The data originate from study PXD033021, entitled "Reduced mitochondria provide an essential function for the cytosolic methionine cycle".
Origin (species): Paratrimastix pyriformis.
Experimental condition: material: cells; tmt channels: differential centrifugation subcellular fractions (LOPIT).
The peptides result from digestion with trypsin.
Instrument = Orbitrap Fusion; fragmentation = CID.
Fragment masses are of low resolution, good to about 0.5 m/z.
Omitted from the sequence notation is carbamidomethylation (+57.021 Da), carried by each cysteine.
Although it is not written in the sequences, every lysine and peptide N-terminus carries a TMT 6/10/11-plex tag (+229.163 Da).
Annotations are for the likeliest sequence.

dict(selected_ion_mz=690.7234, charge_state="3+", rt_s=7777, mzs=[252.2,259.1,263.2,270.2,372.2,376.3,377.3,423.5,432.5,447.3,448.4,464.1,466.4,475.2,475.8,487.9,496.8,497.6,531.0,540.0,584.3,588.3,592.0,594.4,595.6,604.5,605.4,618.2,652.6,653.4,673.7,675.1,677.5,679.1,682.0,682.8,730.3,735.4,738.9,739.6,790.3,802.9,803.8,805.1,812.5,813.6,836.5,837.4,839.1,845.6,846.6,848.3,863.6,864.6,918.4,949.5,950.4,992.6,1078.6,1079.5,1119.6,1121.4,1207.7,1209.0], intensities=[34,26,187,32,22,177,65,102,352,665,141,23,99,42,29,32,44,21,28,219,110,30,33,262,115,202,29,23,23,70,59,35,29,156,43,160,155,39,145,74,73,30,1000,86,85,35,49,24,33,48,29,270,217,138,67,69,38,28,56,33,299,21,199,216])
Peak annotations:
- y1 +K, 376.3
- y2 +A, 447.3
- y3 +F, 594.4
- y6 +PAT, 863.6
- y6²⁺, 432.5
- y7 +E, 992.6
- y7²⁺, 496.8
- b4, 588.3
- b5 +F, 735.4
- b6 +T, 836.5
- b7 +L, 949.5
- b8 +E, 1078.6
- b8²⁺, 540.0
- b9 +E, 1207.7
- b9²⁺, 604.5
- b12²⁺ +PAT, 738.9
- b13²⁺ +F, 812.5
- b14²⁺ +A, 848.3
- y4-H2O, 677.5
- y6-H2O, 845.6
- y13-H2O²⁺, 805.1
- b7-H2O²⁺, 466.4
- b13-H2O²⁺, 803.8
- y1 13C, 377.3
- y2 13C, 448.4
- b6 13C, 837.4
- b7 13C, 950.4
- b8 13C, 1079.5
Peptide call: LTSGFTLEEPATFAK, 0.99
Elemental formula: C90[13C]8H154N18[15N]2O28 | Calculated mass: 2069.1451 Da | Error: +1.6 ppm | Cleavages seen: 9 of 14 | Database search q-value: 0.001 | Protein: Heat shock cognate protein 80 (PAPYR_10230, A0ABQ8UAM0) | Termini: one end was not made by the enzyme | Residues the ladder does not order: L1-G4, P10-T12